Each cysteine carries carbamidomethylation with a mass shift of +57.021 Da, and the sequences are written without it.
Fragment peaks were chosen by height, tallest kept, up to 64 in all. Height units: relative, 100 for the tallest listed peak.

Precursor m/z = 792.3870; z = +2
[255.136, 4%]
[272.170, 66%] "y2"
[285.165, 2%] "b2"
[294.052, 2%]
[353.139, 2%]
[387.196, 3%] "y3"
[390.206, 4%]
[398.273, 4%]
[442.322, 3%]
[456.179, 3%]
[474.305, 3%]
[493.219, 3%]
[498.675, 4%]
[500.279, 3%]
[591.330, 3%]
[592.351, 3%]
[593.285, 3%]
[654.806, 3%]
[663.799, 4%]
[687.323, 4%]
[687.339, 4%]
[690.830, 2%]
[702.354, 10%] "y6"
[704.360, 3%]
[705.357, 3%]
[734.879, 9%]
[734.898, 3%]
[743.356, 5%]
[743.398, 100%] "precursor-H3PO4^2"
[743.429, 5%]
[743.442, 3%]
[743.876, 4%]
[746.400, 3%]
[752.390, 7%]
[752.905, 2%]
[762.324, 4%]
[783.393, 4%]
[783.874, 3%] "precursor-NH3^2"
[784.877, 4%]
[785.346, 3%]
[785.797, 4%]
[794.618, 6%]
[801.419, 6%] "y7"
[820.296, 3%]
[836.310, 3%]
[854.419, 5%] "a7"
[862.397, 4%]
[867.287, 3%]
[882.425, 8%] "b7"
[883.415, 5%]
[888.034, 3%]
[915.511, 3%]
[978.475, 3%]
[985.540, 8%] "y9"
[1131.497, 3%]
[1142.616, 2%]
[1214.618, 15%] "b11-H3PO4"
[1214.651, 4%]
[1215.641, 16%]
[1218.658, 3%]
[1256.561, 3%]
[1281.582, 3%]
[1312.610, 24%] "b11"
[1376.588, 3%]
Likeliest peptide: RQFS(ph)ALVPAFDPR
Est. probability: 99%
Mods: phosphorylation on S4 | Chemical formula: C69H107N20O21P | Calculated mass: 1582.7657 Da | Precursor mass error: -4.0 ppm | Intensity explained: 56% | Bonds covered: 6 of 12 | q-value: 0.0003 | Precursor neutral mass: 1582.759 Da

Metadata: The sample analysed here came from Homo sapiens. Proteins were cut into peptides with trypsin. What were the spectra measured on? autoflex.